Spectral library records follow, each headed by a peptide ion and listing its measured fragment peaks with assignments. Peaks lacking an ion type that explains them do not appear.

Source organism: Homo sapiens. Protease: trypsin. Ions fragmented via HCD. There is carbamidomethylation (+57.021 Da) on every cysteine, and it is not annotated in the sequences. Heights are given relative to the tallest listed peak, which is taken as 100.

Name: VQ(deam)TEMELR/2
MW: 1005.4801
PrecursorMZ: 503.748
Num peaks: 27
158.093 4 y1-NH3
175.120 20 y1
201.124 42 a2
203.104 4 internal Q(deam)T-CO
211.109 14 b2-H2O
213.088 6 internal Q(deam)T-H2O
229.120 18 b2
231.099 8 internal Q(deam)T
261.092 5 internal EM
271.177 5 y2-NH3
288.204 57 y2
312.156 3 b3-H2O
344.130 2 internal TEM-H2O
362.139 2 internal TEM
374.175 2 internal MEL
399.236 3 y3-H2O
417.247 14 y3
491.183 2 internal Q(deam)TEM
531.264 2 y4-NH3
548.289 46 y4
659.319 8 y5-H2O
677.332 20 y5
760.371 4 y6-H2O
761.359 5 y6-NH3
778.380 100 y6
889.410 17 y7-H2O
907.421 10 y7
Confidence: 0.99

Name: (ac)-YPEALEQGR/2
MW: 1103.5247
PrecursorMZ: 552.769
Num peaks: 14
136.075 29 immonium Y
178.087 35 a1
227.102 17 internal PE
232.141 14 y2
275.139 44 a2
303.133 32 b2
360.200 19 y3
450.234 29 y8++
489.242 49 y4
503.212 13 b4
602.327 64 y5
673.364 100 y6
784.391 11 y7-H2O
802.398 76 y7
Confidence: 0.99

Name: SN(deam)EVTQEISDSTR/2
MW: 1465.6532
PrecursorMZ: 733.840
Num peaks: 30
175.120 11 y1
185.057 3 b2-H2O
201.125 6 internal VT
203.068 24 b2
217.083 12 internal N(deam)E-CO
229.121 3 internal EV
230.114 3 internal TQ
245.078 6 internal N(deam)E
276.167 2 y2
304.116 13 a3
314.100 19 b3-H2O
332.110 48 b3
344.146 4 internal N(deam)EV
359.157 4 internal TQE
363.201 20 y3
403.185 13 a4
413.169 9 b4-H2O
431.180 15 b4
472.246 3 internal TQEI
478.229 11 y4
514.220 4 b5-H2O
565.261 49 y5
678.347 30 y6
807.389 43 y7
917.442 3 y8-H2O
918.426 13 y8-NH3
935.449 39 y8
1019.475 4 y9-NH3
1036.498 100 y9
1135.563 36 y10
Confidence: 0.90

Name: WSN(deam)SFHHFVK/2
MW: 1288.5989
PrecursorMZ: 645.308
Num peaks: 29
110.072 15 immonium H
120.082 18 immonium F
129.103 25 y1-H2O
130.087 17 y1-NH3
147.114 29 y1
159.093 100 immonium W
246.126 11 a2
246.183 13 y2
274.120 12 b2
285.136 10 internal FH
384.205 3 internal HFV
393.252 14 y3
508.756 9 y8++
530.313 22 y4
552.272 9 y9++
636.797 14 precursor-NH3++
667.369 14 y5
743.288 8 b6-NH3
814.443 10 y6
880.339 13 b7-NH3
897.376 5 b7
901.471 16 y7
1016.501 39 y8
1027.412 9 b8-NH3
1044.434 3 b8
1085.519 5 y9-H2O
1103.532 37 y9
1126.483 8 b9-NH3
1143.521 5 b9
Confidence: 0.99

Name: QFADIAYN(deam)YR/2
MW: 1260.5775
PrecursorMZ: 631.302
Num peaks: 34
101.072 5 a1
120.081 32 immonium F
136.076 21 immonium Y
158.093 6 y1-NH3
175.120 27 y1
187.073 7 internal AD
191.118 10 internal FA-CO
201.124 20 internal DI-CO
219.114 5 internal FA
229.118 8 internal DI
248.140 19 a2
258.125 13 b2-H2O
259.107 6 b2-NH3
276.135 7 b2
300.157 4 internal ADI
321.158 5 y2-NH3
329.163 5 b3-H2O
330.143 12 b3-NH3
338.183 100 y2
347.171 4 b3
444.190 20 b4-H2O
445.173 20 b4-NH3
453.212 6 y3
557.272 4 b5-H2O
558.262 3 b5-NH3
616.273 16 y4
622.292 19 precursor-H2O++
628.309 3 b6-H2O
687.313 41 y5
791.374 5 b7-H2O
800.399 20 y6
906.396 9 b8-H2O
915.422 16 y7
986.461 26 y8
Confidence: 0.99

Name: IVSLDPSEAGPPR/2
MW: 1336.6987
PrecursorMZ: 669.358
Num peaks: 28
173.129 11 internal SL-CO
175.119 1 y1
185.165 56 a2
187.108 3 internal VS
201.124 9 internal SL
213.160 38 b2
229.119 2 internal LD
282.182 15 b3-H2O
300.193 16 b3
316.151 21 internal SLD
369.226 8 y3
385.282 3 a4
395.266 8 b4-H2O
405.708 1 y8++
413.279 2 b4
415.220 6 internal VSLD
426.246 11 y4
497.284 12 y5
500.309 1 a5
510.293 5 b5-H2O
528.304 17 b5
626.325 2 y6
713.360 4 y7
792.402 1 y8-H2O
810.412 100 y8
925.440 32 y9
1038.524 8 y10
1125.557 44 y11
Confidence: 0.99